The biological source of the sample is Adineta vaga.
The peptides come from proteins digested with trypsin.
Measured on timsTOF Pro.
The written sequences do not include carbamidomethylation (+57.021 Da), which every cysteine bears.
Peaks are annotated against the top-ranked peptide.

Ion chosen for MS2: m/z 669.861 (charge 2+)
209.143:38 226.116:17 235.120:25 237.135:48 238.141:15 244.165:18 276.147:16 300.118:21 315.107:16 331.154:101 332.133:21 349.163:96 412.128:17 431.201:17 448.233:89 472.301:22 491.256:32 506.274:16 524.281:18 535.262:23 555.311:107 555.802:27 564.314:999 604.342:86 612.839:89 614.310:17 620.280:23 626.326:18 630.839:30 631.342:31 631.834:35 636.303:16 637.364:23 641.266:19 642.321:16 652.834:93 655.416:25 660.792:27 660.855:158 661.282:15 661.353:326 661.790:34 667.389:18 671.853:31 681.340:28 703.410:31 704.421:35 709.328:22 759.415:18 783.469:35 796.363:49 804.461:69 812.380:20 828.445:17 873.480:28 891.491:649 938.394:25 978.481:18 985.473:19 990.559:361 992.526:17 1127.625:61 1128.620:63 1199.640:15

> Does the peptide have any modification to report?
No modification to report.

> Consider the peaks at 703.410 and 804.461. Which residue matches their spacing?
Gap: 101.051 | Match: threonine (T) | Residue mass: 101.048

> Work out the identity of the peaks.
491.256 y5, 604.342 y6, 703.410 y7, 804.461 y8, 891.491 y9, 990.559 y10, 1127.625 y11, 564.314 y11(2+), 612.839 y12(2+), 349.163 b3, 448.233 b4, 535.262 b5, 873.480 y9-H2O, 555.311 y11-H2O(2+), 555.802 y11-NH3(2+), 331.154 b3-H2O, 332.133 b3-NH3, 431.201 b4-NH3, 660.855 p-H2O(2+), 661.353 p-NH3(2+), 235.120 internal-PH, 237.135 internal-HV, 238.141 internal-HV 13C, 1128.620 y11 13C

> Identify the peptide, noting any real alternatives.
1. NPHVSTVITGASR | secure, 99%

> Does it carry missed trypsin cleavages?
The peptide contains none.

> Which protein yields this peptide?
Thymidylate synthase (XAT740_LOCUS7929, A0A813ZJ74, Adineta ricciae), residues 660 to 672; number of other genes with the same peptide: 4.

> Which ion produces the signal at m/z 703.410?
At m/z 703.410 the ion is y7, which denotes the last 7 residues (VITGASR), charge 1+.